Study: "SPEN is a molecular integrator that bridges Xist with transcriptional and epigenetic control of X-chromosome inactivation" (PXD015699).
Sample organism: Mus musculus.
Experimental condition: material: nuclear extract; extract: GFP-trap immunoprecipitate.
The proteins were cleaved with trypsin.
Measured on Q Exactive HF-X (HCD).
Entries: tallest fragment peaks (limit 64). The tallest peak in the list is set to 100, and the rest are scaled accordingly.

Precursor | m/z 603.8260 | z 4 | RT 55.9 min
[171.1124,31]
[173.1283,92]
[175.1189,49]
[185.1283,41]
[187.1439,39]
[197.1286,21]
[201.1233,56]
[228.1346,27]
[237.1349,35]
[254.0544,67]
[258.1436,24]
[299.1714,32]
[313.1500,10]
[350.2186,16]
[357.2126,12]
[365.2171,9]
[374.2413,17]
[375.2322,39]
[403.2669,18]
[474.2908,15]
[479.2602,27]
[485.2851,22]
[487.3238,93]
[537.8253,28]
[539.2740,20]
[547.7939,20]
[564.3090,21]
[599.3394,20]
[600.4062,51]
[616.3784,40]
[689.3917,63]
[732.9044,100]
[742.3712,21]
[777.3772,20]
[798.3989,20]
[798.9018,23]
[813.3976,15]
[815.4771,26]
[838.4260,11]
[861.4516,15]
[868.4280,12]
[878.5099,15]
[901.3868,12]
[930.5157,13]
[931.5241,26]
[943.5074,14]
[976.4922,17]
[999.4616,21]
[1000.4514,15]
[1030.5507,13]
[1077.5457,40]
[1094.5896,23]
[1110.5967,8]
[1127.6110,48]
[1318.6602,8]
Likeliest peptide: GLQVGQTSTATIQPSQQAQIVTR
Reliability: very likely, 90%
Alternatives: -
Molecular formula: C101H174N32O36
Theoretical neutral mass: 2411.2769 Da
Precursor error: -0.8 ppm
Bond coverage: 8 of 22
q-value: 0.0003
Organism: Mus musculus
Stretches of unproven order: G1-L2, V4-Q13, S15-Q16, Q17-A18, Q19-I20, V21-T22
Peak labels: 171.1124 (b2), 175.1189 (y1), 299.1714 (b3), 313.1500 (internal QPS), 375.2322 (y3), 564.3090 (y10++), 599.3394 (y5-NH3), 616.3784 (y5), 815.4771 (y7), 1030.5507 (y9), 1110.5967 (y10-NH3), 1127.6110 (y10)